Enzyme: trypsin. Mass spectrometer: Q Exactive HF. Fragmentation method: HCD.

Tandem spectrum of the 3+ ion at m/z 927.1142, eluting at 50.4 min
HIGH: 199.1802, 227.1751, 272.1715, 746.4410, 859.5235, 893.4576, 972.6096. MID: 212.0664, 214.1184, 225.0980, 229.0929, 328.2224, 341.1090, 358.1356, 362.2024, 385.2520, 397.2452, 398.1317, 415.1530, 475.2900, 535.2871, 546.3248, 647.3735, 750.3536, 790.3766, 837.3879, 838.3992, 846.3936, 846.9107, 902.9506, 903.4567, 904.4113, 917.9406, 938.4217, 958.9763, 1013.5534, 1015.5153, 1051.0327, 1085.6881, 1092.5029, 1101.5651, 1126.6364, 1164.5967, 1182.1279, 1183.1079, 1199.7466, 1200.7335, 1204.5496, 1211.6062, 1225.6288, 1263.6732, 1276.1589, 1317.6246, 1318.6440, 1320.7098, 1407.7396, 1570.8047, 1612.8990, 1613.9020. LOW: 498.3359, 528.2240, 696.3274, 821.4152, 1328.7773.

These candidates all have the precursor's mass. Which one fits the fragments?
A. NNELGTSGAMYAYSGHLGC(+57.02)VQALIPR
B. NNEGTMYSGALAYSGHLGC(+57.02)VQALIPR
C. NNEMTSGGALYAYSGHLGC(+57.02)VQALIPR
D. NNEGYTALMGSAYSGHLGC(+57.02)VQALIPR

D - NNEGYTALMGSAYSGHLGC(+57.02)VQALIPR.

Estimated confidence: 0.99
Explained peaks: b2-NH3 (212.0664) | b2 (229.0929) | y2 (272.1715) | b3-NH3 (341.1090) | b3 (358.1356) | y3 (385.2520) | b4-NH3 (398.1317) | b4 (415.1530) | y4 (498.3359) | y15++ (821.4152) | y17++ (893.4576) | y18++ (958.9763) | y9 (1013.5534) | y19++ (1015.5153) | y20++ (1051.0327) | y21++ (1101.5651) | y10 (1126.6364) | y22++ (1183.1079) | y23++ (1211.6062) | y12 (1320.7098) | y13 (1407.7396) | y14 (1570.8047)